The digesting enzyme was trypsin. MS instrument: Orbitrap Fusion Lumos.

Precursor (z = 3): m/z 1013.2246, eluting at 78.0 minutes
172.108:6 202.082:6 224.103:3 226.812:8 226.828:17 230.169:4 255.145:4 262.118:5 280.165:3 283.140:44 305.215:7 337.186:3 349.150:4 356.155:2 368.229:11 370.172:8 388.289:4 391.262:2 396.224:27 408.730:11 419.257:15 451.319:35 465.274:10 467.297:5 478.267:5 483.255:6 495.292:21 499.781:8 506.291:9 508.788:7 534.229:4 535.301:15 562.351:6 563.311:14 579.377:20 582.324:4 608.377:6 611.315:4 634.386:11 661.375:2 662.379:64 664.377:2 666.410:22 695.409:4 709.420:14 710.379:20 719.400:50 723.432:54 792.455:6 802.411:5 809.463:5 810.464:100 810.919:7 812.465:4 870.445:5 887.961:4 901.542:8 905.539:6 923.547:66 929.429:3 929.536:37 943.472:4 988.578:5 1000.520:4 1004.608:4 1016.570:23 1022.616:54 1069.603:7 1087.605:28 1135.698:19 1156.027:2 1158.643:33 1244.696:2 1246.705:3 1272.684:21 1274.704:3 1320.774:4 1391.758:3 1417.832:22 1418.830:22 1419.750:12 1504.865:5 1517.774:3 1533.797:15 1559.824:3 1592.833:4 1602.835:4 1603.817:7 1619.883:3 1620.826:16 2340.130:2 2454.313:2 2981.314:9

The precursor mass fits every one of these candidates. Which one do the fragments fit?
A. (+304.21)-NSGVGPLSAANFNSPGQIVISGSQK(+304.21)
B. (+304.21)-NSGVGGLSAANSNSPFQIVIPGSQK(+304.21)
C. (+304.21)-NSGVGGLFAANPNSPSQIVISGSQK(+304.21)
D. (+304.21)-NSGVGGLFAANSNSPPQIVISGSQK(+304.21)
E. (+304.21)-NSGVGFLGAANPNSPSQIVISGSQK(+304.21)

Which one? A, (+304.21)-NSGVGPLSAANFNSPGQIVISGSQK(+304.21).

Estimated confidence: secure
Fragment ions: y1 at 451.319, y2 at 579.377, y3 at 666.410, y4 at 723.432, y5 at 810.464, y6 at 923.547, y7 at 1022.616, y8 at 1135.698, y10 at 1320.774, y11 at 1417.832, y11++ at 709.420, y12 at 1504.865, b1 at 419.257, b2 at 506.291, b3 at 563.311, b4 at 662.379, b5 at 719.400, b7 at 929.536, b8 at 1016.570, b9 at 1087.605, b10 at 1158.643, b11 at 1272.684, b12 at 1419.750, b13 at 1533.797, b14 at 1620.826, y2-NH3 at 562.351, y5-H2O at 792.455, y6-H2O at 905.539, y7-H2O at 1004.608, b9-H2O at 1069.603, a1 at 391.262, a4 at 634.386, a7 at 901.542, a8 at 988.578, a11 at 1244.696, a12 at 1391.758, a14 at 1592.833, NS internal at 202.082, NF internal at 262.118, PGQ internal at 283.140, FNS internal at 349.150, NSPG internal at 356.155, SPGQ internal at 370.172, PGQI internal at 396.224, PGQIV internal at 495.292, PGQIVI internal at 608.377, whole tag at 305.215, y11 isotope at 1418.830